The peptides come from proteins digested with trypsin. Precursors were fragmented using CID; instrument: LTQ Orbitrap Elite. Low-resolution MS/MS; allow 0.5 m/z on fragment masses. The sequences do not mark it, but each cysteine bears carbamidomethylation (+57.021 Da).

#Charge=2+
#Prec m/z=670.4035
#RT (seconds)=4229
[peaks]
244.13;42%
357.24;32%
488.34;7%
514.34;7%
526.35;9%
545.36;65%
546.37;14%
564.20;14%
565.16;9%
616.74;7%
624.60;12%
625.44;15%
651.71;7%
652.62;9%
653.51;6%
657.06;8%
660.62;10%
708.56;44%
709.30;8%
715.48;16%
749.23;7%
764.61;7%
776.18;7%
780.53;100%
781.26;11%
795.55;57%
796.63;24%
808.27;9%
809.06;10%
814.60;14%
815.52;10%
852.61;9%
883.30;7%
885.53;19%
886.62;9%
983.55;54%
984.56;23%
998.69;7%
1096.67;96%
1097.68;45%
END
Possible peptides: {"VIEIAVK[Acetyl]GMLPK": 0.99}
Modifications: acetylation on K7
Elemental formula: C62H110N14O16S
Error: -1.5 ppm
Matched intensity: 65%
Cleavages seen: 8 of 11
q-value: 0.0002
Measured neutral mass: 1338.792 Da
Residues whose order the peaks leave open: V1-E3, P11-K12
Peak labels:
m/z 244.13: y2 +PK
m/z 357.24: y3 +L
m/z 488.34: y4 +M
m/z 545.36: y5 +G
m/z 715.48: y6 +K[Acetyl]
m/z 814.60: y7 +V
m/z 885.53: y8 +A
m/z 998.69: y9 +I
m/z 526.35: b5
m/z 625.44: b6 +V
m/z 795.55: b7 +K[Acetyl]
m/z 852.61: b8 +G
m/z 983.55: b9 +M
m/z 1096.67: b10 +L
m/z 546.37: y5 isotope
m/z 796.63: b7 isotope
m/z 815.52: y7 isotope
m/z 886.62: y8 isotope
m/z 984.56: b9 isotope
m/z 1097.68: b10 isotope